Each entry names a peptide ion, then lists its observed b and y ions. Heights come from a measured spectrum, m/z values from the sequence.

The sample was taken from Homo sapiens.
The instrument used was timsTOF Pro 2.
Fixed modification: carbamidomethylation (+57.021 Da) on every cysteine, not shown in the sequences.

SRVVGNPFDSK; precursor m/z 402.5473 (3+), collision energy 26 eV
(234.145, 100) y2
(343.209, 98) b3
(349.172, 89) y3
(496.240, 52) y4
(499.299, 67) b5
(593.293, 33) y5
(613.342, 91) b6

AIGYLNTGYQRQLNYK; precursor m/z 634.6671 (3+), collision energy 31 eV
(310.176, 37) y2
(405.213, 19) b4
(424.219, 18) y3
(537.303, 29) y4
(585.307, 23) y9(2+)
(632.340, 14) b6
(635.831, 48) y10(2+)
(665.362, 8) y5
(692.852, 31) y11(2+)
(749.394, 100) y12(2+)
(821.463, 34) y6
(830.926, 26) y13(2+)
(859.436, 53) y14(2+)
(915.979, 17) y15(2+)
(949.521, 19) y7
(1112.585, 12) y8
(1169.606, 23) y9
(1384.697, 18) y11

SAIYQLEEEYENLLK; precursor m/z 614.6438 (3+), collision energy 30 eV
(272.160, 68) b3
(373.281, 38) y3
(390.219, 29) y6(2+)
(435.224, 69) b4
(487.324, 69) y4
(563.282, 51) b5
(583.782, 63) y9(2+)
(616.366, 93) y5
(676.366, 47) b6
(779.430, 71) y6
(785.885, 37) y12(2+)
(805.409, 63) b7
(842.427, 50) y13(2+)
(908.472, 100) y7
(934.452, 45) b8
(1037.515, 55) y8
(1063.494, 24) b9
(1166.558, 18) y9
(1279.642, 31) y10

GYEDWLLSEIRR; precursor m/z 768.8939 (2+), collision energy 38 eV
(331.220, 100) y2
(350.135, 38) b3
(444.304, 19) y3
(465.162, 38) b4
(573.347, 26) y4
(651.241, 61) b5
(660.379, 51) y5
(764.325, 19) b6
(773.463, 21) y6
(877.409, 37) b7
(886.547, 61) y7
(964.441, 30) b8
(1072.626, 24) y8
(1093.484, 52) b9
(1362.669, 53) b11